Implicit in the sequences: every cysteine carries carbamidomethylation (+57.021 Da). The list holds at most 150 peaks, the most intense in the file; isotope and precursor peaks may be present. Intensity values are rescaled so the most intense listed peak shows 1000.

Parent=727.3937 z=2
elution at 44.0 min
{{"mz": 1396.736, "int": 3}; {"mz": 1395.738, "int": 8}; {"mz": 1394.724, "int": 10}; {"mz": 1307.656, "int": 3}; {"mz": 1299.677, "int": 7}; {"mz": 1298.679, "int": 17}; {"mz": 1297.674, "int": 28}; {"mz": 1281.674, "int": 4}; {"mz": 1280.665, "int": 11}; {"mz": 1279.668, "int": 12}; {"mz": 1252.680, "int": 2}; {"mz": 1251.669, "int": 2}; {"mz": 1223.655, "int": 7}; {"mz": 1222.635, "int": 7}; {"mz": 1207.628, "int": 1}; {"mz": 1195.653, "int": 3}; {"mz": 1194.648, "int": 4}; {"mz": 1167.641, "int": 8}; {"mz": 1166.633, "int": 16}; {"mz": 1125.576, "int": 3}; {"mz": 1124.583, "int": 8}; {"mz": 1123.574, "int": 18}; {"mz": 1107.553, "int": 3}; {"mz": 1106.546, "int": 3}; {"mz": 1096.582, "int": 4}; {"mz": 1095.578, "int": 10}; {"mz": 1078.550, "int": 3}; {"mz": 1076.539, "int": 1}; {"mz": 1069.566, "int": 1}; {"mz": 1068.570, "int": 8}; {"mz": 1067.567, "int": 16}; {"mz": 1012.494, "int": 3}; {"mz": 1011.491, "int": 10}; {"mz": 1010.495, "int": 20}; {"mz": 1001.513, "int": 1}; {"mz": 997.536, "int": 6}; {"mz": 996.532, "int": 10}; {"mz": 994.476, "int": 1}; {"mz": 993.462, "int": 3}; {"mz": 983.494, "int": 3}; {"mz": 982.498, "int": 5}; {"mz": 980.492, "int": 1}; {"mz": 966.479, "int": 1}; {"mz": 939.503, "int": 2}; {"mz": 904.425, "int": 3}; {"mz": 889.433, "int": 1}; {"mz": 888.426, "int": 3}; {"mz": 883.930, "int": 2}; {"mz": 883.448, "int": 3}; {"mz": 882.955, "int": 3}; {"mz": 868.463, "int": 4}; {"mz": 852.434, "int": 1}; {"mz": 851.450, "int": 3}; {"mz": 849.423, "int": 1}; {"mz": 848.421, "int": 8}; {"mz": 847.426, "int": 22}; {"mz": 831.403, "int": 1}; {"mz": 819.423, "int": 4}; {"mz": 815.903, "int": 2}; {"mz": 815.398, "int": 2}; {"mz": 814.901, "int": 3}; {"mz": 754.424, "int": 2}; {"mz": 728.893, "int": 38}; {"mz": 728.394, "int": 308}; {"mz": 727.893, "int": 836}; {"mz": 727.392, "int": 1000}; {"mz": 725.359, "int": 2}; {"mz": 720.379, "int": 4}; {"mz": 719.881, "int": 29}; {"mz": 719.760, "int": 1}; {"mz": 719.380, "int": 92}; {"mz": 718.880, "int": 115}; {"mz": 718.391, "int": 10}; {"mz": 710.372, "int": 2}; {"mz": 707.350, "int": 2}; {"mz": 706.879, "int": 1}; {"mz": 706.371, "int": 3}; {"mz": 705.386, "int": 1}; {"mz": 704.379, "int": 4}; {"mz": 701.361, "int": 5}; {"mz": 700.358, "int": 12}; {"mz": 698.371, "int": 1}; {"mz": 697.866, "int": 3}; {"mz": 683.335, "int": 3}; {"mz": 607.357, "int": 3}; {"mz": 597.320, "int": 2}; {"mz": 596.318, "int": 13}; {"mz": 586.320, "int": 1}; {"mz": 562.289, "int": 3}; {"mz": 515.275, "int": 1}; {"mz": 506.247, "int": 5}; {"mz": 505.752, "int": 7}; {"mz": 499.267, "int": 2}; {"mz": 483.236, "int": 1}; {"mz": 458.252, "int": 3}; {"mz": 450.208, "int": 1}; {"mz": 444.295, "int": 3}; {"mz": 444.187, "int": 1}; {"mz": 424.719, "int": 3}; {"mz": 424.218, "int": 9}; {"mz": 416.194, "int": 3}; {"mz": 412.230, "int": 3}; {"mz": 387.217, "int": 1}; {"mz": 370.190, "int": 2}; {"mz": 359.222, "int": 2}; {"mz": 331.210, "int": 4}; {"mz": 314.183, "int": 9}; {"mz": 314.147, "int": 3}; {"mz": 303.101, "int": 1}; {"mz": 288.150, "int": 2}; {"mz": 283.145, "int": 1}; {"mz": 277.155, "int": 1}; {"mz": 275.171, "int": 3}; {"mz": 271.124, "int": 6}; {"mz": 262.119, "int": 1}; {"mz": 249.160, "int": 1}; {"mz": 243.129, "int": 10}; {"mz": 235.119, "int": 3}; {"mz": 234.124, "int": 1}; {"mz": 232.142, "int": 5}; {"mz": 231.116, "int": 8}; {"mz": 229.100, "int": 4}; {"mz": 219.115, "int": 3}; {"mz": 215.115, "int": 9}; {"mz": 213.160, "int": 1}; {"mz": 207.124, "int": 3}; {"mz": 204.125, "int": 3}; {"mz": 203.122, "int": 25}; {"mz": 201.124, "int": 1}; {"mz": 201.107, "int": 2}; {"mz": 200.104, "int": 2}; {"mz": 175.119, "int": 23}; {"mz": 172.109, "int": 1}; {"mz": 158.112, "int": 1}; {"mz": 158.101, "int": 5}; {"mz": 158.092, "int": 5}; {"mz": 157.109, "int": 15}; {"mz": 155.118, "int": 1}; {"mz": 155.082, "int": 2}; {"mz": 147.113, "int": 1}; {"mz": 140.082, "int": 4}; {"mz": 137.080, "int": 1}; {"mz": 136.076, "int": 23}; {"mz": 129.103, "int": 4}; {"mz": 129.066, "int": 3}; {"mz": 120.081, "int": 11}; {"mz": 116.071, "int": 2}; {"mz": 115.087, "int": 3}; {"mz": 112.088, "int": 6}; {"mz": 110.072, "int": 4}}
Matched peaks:
175.119  y1+ +R
232.142  y2+ +G
331.210  y3+ +V
444.295  y4+ +I
607.357  y5+ +Y
754.424  y6+ +F
868.463  y7+ +N
939.503  y8+ +A
996.532  y9+ +G
1067.567  y10+ +A
1166.633  y11+ +V
1297.674  y12+ +M
288.150  b2+ +RM
387.217  b3+ +V
458.252  b4+ +A
515.275  b5+ +G
586.320  b6+ +A
700.358  b7+ +N
847.426  b8+ +F
424.218  b8++
1010.495  b9+ +Y
505.752  b9++
1123.574  b10+ +I
562.289  b10++
1222.635  b11+ +V
1279.668  b12+ +G
157.109  y1-H2O+
158.092  y1-NH3+
215.115  y2-NH3+
314.183  y3-NH3+
851.450  y7-NH3+
271.124  b2-NH3+
370.190  b3-NH3+
683.335  b7-NH3+
993.462  b9-NH3+
1106.546  b10-NH3+
359.222  a3+
982.498  a9+
1095.578  a10+
1194.648  a11+
1251.669  a12+
718.391  prec-H2O++
718.880  prec-NH3++
727.392  prec++
129.066  internal AG
200.104  internal AGA
203.122  internal MV-CO
213.160  internal IV
231.116  internal MV
234.124  internal NF-CO
249.160  internal YI-CO
262.119  internal NF
277.155  internal YI
314.147  internal AGAN
112.088  Imm-R-NH3
120.081  Imm-F
136.076  Imm-Y
137.080  Imm-Y isotope
158.112  y1-H2O+ isotope
204.125  internal MV-CO isotope
424.719  b8++ isotope
701.361  b7+ isotope
719.380  prec-NH3++ isotope
719.881  prec-NH3++ 2nd isotope
720.379  prec-NH3++ 3rd isotope
727.893  prec++ isotope
728.394  prec++ 2nd isotope
728.893  prec++ 3rd isotope
983.494  a9+ isotope
997.536  y9+ isotope
1011.491  b9+ isotope
1012.494  b9+ 2nd isotope
1068.570  y10+ isotope
1069.566  y10+ 2nd isotope
1096.582  a10+ isotope
1107.553  b10-NH3+ isotope
1124.583  b10+ isotope
1167.641  y11+ isotope
1195.653  a11+ isotope
1252.680  a12+ isotope
1280.665  b12+ isotope
1281.674  b12+ 2nd isotope
1298.679  y12+ isotope
1299.677  y12+ 2nd isotope
Candidate: RMVAGANFYIVGR
Confidence in the match: high
Theoretical neutral mass: 1452.7660 Da
Precursor error: +4.7 ppm
Intensity explained: 94%
Observed mass: 1452.773 Da
Residues whose order the peaks leave open: none

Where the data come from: Species: Homo sapiens. The method of fragmentation was HCD.